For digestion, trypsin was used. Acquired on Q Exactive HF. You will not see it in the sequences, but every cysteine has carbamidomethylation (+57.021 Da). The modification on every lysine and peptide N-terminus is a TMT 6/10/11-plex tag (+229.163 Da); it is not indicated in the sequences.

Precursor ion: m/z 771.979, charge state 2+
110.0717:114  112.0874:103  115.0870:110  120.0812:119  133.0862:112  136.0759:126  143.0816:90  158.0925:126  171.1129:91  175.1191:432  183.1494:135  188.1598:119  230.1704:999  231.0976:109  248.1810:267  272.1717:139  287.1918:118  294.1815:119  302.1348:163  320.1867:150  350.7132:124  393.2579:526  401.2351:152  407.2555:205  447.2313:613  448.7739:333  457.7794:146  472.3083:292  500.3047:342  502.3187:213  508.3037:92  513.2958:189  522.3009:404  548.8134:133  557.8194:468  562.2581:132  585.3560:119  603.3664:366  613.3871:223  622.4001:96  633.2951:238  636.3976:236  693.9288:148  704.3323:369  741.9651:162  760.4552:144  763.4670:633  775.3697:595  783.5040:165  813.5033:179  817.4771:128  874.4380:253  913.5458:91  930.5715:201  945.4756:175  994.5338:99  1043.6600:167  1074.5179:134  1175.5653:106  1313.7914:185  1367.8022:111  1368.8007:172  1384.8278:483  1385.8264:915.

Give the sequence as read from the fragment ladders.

Precursor neutral mass is 1541.943 Da (m/z 771.979, charge state 2+).

y ions, from the C-terminus, starting at water plus a proton (19.018):
y1 175.1191: +156.1013 = R
y2 272.1717: +97.0526 = P
y? 783.5040: +511.3323 = unidentified residues
y? 930.5715: +147.0675 = F
y? 1043.6600: +113.0885 = L/I
The whole peptide (MH+) lies 499.29 above the last y ion, matching a gap, perhaps N + R, after taking off the terminal +229.16

b series | from N-terminus | start H+ (1.007):
b1 287.1918: +286.1845 = G with the terminal +229.16
b? 401.2351: +114.0433 = tentatively N, or G + G
b? 500.3047: +99.0696 = V
b? 613.3871: +113.0824 = L/I
b? 760.4552: +147.0681 = F
b? 817.4771: +57.0219 = G

Across the two ladders, b 817.4771 to the complement of y 272.1717: 454.31 = a gap, perhaps K(+229.16) + P

From these steps alone: G[114.0433]VLFG[454.31]PR. I and L are not distinguished.

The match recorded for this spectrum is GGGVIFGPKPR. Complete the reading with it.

GG weighs 114.043, for the gap of 114.0433.
PK[+229.1629] weighs 454.311, for the gap of 454.31.
The peptide's calculated mass is 1541.945 Da.

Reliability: 99%
Ions assigned: 112.0874 (R-NH3 immonium), 120.0812 (F immonium), 158.0925 (y1-NH3), 175.1191 (y1), 230.1704 (cleaved tag), 272.1717 (y2), 287.1918 (b1), 401.2351 (b3), 472.3083 (a4), 500.3047 (b4), 613.3871 (b5), 636.3976 (b9^2), 760.4552 (b6), 763.4670 (precursor-NH3^2), 783.5040 (y5), 817.4771 (b7), 913.5458 (y6-NH3), 930.5715 (y6), 1043.6600 (y7)